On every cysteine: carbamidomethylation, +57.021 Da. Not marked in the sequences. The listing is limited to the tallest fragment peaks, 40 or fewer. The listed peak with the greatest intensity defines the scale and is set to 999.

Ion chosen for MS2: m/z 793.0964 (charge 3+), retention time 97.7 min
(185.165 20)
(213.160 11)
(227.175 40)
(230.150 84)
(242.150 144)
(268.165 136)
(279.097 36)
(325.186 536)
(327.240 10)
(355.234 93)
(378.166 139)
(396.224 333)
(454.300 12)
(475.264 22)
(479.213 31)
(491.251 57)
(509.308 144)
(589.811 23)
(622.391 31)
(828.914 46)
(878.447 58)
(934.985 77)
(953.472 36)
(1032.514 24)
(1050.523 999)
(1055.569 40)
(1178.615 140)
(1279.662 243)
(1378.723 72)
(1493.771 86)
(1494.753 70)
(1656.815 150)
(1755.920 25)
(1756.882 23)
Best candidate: (+26)-GALGALLVYDVTKPTTFENVSR
Certainty: good
Error: -0.6 ppm; Intensity explained: 96%; Backbone bonds with an ion: 13 of 21; Measured neutral mass: 2376.267 Da
Assigned peaks:
m/z 185.165: int LV-CO
m/z 213.160: int LV
m/z 227.175: int LL
m/z 230.150: int TK
m/z 242.150: int ALG
m/z 268.165: b3
m/z 279.097: int YD
m/z 325.186: b4
m/z 355.234: int LGAL
m/z 378.166: int VYD
m/z 396.224: b5
m/z 475.264: y4
m/z 479.213: int YDVT
m/z 491.251: int LVYD
m/z 509.308: b6
m/z 589.811: y10(2+)
m/z 622.391: b7
m/z 828.914: y14(2+)
m/z 878.447: y15(2+)
m/z 934.985: y16(2+)
m/z 953.472: y8
m/z 1032.514: y9-H2O
m/z 1050.523: y9
m/z 1055.569: y19(2+)
m/z 1178.615: y10
m/z 1279.662: y11
m/z 1378.723: y12
m/z 1493.771: y13
m/z 1656.815: y14

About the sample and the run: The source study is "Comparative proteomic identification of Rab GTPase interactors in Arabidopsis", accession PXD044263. Species: Arabidopsis thaliana. Sample conditions: strain: Col-0; material: roots; treatment: naphthyl acetic acid; dose: 5 µM; time: 3 days after treatment (17 days growth); medium: 0.3x Murashige and Skoog, 1% sucrose, liquid; extract: anti-GFP co-immunoprecipitation of crosslinked microsomes. enzyme=trypsin. Tandem mass spectra were obtained on Q Exactive.